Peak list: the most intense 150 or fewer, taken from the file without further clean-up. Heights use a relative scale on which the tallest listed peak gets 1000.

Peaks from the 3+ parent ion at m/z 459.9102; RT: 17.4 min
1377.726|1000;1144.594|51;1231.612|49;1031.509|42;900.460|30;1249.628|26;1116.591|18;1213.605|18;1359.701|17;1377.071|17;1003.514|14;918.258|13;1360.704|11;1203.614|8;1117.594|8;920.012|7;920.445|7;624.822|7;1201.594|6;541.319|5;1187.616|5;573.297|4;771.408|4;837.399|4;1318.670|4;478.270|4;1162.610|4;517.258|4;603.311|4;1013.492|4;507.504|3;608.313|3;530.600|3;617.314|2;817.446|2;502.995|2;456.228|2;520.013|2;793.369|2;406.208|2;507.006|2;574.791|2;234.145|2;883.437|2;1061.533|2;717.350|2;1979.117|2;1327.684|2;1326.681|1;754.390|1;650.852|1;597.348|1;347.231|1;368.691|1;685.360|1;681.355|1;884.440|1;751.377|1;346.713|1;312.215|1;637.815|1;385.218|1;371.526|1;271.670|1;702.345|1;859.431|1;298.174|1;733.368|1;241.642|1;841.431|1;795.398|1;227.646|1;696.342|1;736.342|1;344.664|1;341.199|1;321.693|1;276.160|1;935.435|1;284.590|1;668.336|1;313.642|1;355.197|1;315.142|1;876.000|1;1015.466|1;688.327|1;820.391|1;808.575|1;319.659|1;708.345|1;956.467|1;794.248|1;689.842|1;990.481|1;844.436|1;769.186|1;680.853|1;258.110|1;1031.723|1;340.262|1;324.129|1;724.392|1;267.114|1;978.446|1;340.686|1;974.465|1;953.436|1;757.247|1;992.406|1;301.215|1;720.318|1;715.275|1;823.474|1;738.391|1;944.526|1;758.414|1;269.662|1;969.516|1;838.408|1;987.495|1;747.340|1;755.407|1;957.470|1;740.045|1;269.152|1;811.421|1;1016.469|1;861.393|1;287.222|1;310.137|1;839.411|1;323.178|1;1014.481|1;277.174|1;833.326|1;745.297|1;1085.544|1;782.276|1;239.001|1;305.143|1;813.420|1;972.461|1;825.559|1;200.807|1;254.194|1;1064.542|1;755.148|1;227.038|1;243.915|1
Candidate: RLRDTEEMLSK
Probability correct: 90%
Modifications: none; Explained intensity: 85%; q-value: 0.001; From protein: Charged multivesicular body protein 4b (CHMP4B, Q9H444); Protein positions: 28-38; Organism: Homo sapiens; Precursor neutral mass: 1376.709 Da
Peak annotations: 234.145 = y2, 321.693 = b5++, 347.231 = y3, 368.691 = y6++, 478.270 = y4, 541.319 = b4, 736.342 = y6, 754.390 = b6-NH3, 771.408 = b6, 820.391 = y7-NH3, 837.399 = y7, 838.408 = y7 13C, 839.411 = y7 13C2, 883.437 = b7-NH3, 884.440 = b7-NH3 13C, 900.460 = b7, 935.435 = y8-NH3, 1013.492 = b8-H2O, 1014.481 = b8-NH3, 1031.509 = b8, 1116.591 = a9, 1117.594 = a9 13C, 1144.594 = b9, 1203.614 = y10-H2O, 1213.605 = b10-H2O, 1231.612 = b10, 1377.726 = precursor

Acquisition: Species sampled: Homo sapiens. The sample: material: pancreatic islets; clinical group: non-diabetic donor; treatment: none (untreated); extract: HLA class I-bound peptides (W6/32 immunoprecipitation). Data were acquired on peptides that had not been treated with a protease. Spectra were acquired on timsTOF SCP.